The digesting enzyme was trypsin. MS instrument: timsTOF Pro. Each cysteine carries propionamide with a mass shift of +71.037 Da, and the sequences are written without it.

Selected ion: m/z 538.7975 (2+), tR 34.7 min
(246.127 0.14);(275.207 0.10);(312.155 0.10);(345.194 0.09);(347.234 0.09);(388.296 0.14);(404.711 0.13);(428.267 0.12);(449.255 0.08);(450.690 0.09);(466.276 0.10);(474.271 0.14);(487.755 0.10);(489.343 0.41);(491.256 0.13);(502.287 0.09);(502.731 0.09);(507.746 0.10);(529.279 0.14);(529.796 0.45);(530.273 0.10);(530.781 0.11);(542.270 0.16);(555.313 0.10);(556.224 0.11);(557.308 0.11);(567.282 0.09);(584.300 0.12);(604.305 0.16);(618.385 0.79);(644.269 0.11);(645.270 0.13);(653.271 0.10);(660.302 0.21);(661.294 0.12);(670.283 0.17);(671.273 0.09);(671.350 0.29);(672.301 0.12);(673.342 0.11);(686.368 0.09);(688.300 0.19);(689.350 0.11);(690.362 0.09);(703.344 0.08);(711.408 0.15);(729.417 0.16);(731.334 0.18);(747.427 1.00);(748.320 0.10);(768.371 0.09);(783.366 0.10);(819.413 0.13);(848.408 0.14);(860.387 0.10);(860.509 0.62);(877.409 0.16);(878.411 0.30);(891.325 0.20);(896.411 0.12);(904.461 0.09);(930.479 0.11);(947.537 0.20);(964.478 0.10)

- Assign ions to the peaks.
  275.207: y2+
312.155: b3-H2O+
388.296: y3+
474.271: y8++
489.343: y4+
529.796: p-H2O++
530.273: p-NH3++
618.385: y5+
729.417: y6-H2O+
747.427: y6+
860.509: y7+
930.479: b8+
947.537: y8+

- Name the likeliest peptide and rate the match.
  ESLEETLKK (prob. 99%)

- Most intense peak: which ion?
  The peak at m/z 747.427 is y6+: the last 6 residues (EETLKK), charge 1+.

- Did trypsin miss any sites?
  Count: 1. Location: after K8.